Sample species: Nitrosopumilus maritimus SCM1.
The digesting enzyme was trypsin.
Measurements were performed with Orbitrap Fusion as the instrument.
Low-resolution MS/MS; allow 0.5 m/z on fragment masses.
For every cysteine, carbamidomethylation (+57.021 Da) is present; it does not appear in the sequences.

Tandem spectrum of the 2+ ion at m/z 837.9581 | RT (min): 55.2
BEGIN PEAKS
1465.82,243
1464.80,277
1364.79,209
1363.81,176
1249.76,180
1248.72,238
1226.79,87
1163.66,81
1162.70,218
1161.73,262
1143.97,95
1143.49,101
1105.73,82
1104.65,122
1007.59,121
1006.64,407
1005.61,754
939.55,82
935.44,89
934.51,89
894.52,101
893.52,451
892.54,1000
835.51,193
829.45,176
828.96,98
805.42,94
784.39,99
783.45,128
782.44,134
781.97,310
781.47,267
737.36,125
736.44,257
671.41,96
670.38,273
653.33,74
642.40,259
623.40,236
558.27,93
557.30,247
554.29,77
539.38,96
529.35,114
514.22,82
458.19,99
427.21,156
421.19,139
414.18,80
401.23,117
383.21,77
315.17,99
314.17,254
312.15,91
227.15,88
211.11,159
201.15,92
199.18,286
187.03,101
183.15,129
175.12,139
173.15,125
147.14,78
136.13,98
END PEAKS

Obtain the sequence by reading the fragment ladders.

In neutral form, the 2+ precursor at m/z 837.9581 has a mass of 1673.902 Da.

The y ladder begins at 19.018 (water plus a proton) and is read from the C-terminus:
y1 175.12: +156.10 = R
y3 421.19: +246.07 = a mass that would fit D + M, or F + V, or M(+15.99) + V
y5 623.40: +202.21 = a mass that would fit A + M, or D + S, or T + T
y6 736.44: +113.04 = L/I
y7 835.51: +99.07 = V
y8 892.54: +57.03 = G
y9 1005.61: +113.07 = L/I
y10 1104.65: +99.04 = V
y11 1161.73: +57.08 = G
y12 1248.72: +86.99 = S
y13 1363.81: +115.09 = D
y14 1464.80: +100.99 = T
From the last y ion up to MH+: 210.11 = a mass that would fit L/I + P

b series read N-terminus first; origin at a proton (1.007):
b2 211.11: +210.10 = a mass that would fit L/I + P
b3 312.15: +101.04 = T
b4 427.21: +115.06 = D
b5 514.22: +87.01 = S
b ion 670.38: +156.16 = a mass that would fit R, or G + V
b ion 939.55: +269.17 = a mass that would fit L/I + R

Combined: <210.10>TDSGVLGVL<202.21><246.07>R. These steps give only the mass of each gap. L stands for leucine or isoleucine, which have the same mass.

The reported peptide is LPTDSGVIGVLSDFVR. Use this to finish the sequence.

LP accounts for the 210.10 gap (calc. 210.137).
SD accounts for the 202.21 gap (calc. 202.059).
FV accounts for the 246.07 gap (calc. 246.137).
The peptide's calculated mass is 1673.899 Da.

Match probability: 99%
Marked peaks:
y_1+ 175.12
y_3+ 421.19
y_5+ 623.40
y_6+ 736.44
y_7+ 835.51
y_8+ 892.54
y_9+ 1005.61
y_10+ 1104.65
y_11+ 1161.73
y_12+ 1248.72
y_13+ 1363.81
y_14+ 1464.80
y_15++ 781.47
b_2+ 211.11
b_3+ 312.15
b_4+ 427.21
b_5+ 514.22
b_7+ 670.38
b_10+ 939.55
b_6-NH3+ 554.29
b_7-NH3+ 653.33
a_2+ 183.15
a_7+ 642.40
prec-H2O++ 828.96
b_7+ 13C 671.41
y_6+ 13C 737.36
y_8+ 13C 893.52
y_9+ 13C 1006.64
y_10+ 13C 1105.73
y_11+ 13C 1162.70
y_12+ 13C 1249.76
y_14+ 13C 1465.82